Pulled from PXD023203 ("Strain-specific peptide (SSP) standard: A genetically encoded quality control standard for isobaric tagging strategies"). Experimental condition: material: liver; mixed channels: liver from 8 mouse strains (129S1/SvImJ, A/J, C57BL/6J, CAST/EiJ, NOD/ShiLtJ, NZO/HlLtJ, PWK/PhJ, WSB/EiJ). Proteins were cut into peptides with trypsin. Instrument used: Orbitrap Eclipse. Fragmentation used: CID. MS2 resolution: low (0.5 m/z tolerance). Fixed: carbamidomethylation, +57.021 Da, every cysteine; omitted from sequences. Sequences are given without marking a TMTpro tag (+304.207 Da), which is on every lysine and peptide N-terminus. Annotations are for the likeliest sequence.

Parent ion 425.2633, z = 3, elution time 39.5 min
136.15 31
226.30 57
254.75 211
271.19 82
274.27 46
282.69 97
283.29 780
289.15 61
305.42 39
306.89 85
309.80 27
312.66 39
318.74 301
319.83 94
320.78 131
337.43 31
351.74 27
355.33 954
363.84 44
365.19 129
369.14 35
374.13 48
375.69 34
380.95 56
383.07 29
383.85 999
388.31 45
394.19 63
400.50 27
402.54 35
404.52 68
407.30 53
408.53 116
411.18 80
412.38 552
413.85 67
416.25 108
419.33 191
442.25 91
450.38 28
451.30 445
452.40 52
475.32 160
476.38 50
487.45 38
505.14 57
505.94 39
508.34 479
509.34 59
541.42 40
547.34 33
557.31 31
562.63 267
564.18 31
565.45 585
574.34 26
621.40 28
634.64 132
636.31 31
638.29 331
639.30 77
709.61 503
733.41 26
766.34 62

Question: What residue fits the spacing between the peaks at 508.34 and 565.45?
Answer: The spacing comes out at 57.11. That corresponds to glycine (G), residue mass 57.02.

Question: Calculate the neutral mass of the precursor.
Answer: Using (m/z − 1.00728) × 3, the mass is 1272.768 Da.

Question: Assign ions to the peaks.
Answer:
136.15,immonium Y
254.75,y2 2+
283.29,y3 2+
318.74,y4 2+
355.33,b4 2+
383.85,b5 2+
412.38,b6 2+
419.33,prec-H2O 3+
451.30,y1
452.40,y1 isotope
475.32,b2
476.38,b2 isotope
508.34,y2
509.34,y2 isotope
565.45,y3
636.31,y4
638.29,b3
639.30,b3 isotope
709.61,b4
766.34,b5

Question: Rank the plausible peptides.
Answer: IGYAGGK - 95%

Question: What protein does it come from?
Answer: Long-chain fatty acid transport protein 2 (Slc27a2, O35488), residues 436 to 442.

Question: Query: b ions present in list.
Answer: b2, b3, b4, b5 and b6.

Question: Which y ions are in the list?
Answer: y1, y2, y3 and y4.

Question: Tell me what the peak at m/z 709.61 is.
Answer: m/z 709.61 is assigned as b4, that is, the first 4 residues (IGYA), charge 1+.